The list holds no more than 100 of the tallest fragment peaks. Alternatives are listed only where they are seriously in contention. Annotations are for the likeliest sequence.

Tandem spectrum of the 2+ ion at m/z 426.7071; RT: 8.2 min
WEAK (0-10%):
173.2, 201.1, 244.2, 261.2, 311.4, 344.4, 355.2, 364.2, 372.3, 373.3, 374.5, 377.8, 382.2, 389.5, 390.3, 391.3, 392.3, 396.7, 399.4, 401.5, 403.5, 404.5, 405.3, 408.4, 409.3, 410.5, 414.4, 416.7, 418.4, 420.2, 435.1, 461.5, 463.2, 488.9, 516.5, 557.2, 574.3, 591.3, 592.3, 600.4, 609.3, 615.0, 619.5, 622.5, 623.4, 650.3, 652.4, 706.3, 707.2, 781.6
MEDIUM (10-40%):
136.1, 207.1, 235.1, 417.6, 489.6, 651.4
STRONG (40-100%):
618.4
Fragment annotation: 261.2 is y2; 390.3 is y3; 489.6 is y4; 618.4 is y5; 235.1 is b2; 364.2 is b3; 463.2 is b4; 592.3 is b5; 244.2 is y2-NH3; 372.3 is y3-H2O; 600.4 is y5-H2O; 207.1 is a2; 417.6 is precursor-H2O(2+); 136.1 is imm(Y); 619.5 is y5 iso1
Top hit: AYEVENK - 0.99
Theoretical neutral mass: 851.4025 Da | Mass error: -3.3 ppm | Matched intensity: 69% | Order not shown by the fragments: A1-Y2, N6-K7

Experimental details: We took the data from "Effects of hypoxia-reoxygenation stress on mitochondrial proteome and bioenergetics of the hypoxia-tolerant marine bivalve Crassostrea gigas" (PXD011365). In terms of species, the sample is from Magallana gigas. Sample conditions: material: gill mitochondria. Proteolysis was carried out with trypsin. The technique used to fragment the peptides was CID. Fragment masses are of low resolution, good to about 0.5 m/z.